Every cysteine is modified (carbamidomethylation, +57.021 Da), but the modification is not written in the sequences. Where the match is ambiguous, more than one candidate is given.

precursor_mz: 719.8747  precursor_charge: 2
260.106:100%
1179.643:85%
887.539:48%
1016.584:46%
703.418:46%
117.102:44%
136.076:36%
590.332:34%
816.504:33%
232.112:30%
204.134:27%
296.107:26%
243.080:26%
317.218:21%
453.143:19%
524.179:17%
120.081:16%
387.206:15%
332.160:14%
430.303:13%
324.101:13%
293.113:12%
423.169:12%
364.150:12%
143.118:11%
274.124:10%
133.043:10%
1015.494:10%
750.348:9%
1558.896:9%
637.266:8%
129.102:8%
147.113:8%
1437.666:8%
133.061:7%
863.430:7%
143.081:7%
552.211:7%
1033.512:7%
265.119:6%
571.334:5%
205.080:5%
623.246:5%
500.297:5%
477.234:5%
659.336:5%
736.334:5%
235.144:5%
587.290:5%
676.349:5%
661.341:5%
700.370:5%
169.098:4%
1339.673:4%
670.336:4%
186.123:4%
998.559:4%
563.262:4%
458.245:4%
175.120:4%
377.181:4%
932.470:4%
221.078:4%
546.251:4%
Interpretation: VCYEAILCILGK - 99%
PTMs: only the fixed ones | Molecular formula: C64H107N15O18S2 | Error: -0.8 ppm | Bond coverage: 11 of 11 | Measured neutral mass: 1437.735 Da | Stretches of unproven order: none
Labelled peaks: 260.106: b2 | 1179.643: y10 | 887.539: y8 | 1016.584: y9 | 703.418: y6 | 136.076: immonium Y | 590.332: y5 | 816.504: y7 | 232.112: a2 | 204.134: y2 | 296.107: internal CY-CO | 317.218: y3 | 453.143: internal CYE | 524.179: internal CYEA | 387.206: internal ILC | 430.303: y4 | 324.101: internal CY | 293.113: internal YE | 423.169: b3 | 364.150: internal YEA | 274.124: internal LC | 133.043: immonium C(cam) | 129.102: y1-H2O | 147.113: y1 | 552.211: b4 | 265.119: internal YE-CO | 623.246: b5 | 477.234: internal YEAI | 736.334: b6 | 661.341: y11-H2O^2+ | 1339.673: y11 | 670.336: y11^2+ | 186.123: y2-H2O | 458.245: internal AILC

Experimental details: Taxonomy: Arabidopsis thaliana. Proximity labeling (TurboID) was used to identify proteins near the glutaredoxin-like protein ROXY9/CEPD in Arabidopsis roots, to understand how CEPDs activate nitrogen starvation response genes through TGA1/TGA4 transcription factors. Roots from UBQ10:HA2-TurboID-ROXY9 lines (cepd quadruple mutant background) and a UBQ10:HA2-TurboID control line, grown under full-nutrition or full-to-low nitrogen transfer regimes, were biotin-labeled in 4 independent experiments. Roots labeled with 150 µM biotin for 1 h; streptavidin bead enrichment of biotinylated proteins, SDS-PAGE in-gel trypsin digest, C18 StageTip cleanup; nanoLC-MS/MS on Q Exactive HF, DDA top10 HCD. Conditions of this sample: strain: Col-0; material: root; treatment: biotin 150 µM, 1 h; extract: streptavidin pull-down of biotinylated proteins. Peptides were generated by digestion with trypsin. Data acquired on Q Exactive HF. These are deconvoluted peaks, so an ion of higher charge, the precursor included, can appear at its 1+ m/z.